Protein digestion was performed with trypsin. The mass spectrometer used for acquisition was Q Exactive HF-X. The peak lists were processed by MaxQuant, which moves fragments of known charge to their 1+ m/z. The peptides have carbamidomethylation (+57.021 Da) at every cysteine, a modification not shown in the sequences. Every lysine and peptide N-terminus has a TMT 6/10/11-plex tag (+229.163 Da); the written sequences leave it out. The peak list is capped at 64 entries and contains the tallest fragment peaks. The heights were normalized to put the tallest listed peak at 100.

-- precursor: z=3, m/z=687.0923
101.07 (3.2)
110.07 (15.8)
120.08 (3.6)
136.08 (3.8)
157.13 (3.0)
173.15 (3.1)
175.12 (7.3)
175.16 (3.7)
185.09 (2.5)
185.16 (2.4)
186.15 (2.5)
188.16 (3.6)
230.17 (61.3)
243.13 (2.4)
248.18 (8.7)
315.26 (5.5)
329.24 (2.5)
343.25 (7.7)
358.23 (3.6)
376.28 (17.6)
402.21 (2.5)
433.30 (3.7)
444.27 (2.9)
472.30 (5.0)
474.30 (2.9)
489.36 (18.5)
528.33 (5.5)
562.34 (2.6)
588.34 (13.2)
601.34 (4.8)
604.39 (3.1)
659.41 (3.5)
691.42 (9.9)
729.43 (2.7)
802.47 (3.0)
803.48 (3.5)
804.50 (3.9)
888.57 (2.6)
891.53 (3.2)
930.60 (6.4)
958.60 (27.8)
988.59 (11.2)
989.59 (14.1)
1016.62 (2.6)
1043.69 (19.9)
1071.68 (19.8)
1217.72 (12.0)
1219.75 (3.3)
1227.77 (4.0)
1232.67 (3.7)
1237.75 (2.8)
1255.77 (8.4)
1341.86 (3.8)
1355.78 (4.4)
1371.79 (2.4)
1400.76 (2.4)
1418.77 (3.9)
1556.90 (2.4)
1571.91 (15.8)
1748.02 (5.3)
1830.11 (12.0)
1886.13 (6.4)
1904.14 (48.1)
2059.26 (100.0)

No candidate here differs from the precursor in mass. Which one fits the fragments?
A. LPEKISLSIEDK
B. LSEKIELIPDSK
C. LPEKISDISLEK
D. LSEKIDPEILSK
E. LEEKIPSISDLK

Option: E; peptide: LEEKIPSISDLK.

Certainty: high
Interpreted peaks: 376.28 = y(1) | 489.36 = y(2) | 604.39 = y(3) | 691.42 = y(4) | 804.50 = y(5) | 891.53 = y(6) | 988.59 = y(7) | 343.25 = b(1) | 472.30 = b(2) | 601.34 = b(3) | 958.60 = b(4) | 1071.68 = b(5) | 1255.77 = b(7) | 1237.75 = b(7)-H2O | 315.26 = a(1) | 930.60 = a(4) | 1043.69 = a(5) | 1227.77 = a(7) | 2059.26 = precursor | 729.43 = int. EEKI | 230.17 = intact tag